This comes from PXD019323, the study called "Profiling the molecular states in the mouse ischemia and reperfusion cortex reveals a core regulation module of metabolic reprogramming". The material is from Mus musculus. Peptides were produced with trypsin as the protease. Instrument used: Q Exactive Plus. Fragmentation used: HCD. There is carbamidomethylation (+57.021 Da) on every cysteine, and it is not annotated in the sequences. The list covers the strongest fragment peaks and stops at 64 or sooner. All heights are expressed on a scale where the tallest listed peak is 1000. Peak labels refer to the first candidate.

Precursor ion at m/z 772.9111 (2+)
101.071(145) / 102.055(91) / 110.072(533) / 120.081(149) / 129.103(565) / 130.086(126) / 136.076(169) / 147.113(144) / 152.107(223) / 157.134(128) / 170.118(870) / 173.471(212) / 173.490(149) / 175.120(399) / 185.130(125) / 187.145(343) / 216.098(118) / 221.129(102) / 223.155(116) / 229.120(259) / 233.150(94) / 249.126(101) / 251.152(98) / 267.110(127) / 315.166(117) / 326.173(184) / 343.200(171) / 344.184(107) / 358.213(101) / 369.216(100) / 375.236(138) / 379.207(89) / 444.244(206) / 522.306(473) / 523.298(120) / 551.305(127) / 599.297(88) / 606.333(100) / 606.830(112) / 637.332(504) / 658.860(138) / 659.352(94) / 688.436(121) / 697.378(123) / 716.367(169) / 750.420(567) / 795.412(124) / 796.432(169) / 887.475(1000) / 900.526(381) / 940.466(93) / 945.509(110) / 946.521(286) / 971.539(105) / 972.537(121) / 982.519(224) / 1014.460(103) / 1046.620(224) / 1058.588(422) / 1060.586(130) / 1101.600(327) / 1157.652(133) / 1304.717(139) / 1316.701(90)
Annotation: 175.120 = y1, 375.236 = y3, 522.306 = y4, 637.332 = y5, 750.420 = y6, 887.475 = y7, 444.244 = y7++, 1101.600 = y8, 551.305 = y8++, 1316.701 = y10, 658.860 = y10++, 716.367 = y11++, 229.120 = b2, 795.412 = b6, 358.213 = y3-NH3, 606.333 = y9-H2O++, 606.830 = y9-NH3++, 216.098 = internal SQ, 223.155 = internal HI-CO, 251.152 = internal HI, 343.200 = internal QK(+86.04), 101.071 = immonium Q, 110.072 = immonium H, 120.081 = immonium F
Sequence: LDSQK(+86.04)HIDFSLR, probability 0.90
Elemental formula: C68H109N19O22 | Theoretical neutral mass: 1543.7995 Da | Explained intensity: 46% | Cleavages seen: 9 of 11 | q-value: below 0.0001 | From protein: Small ribosomal subunit protein uS4 (Rps9, Q6ZWN5) | Location: 151-162 | Precursor neutral mass: 1543.808 Da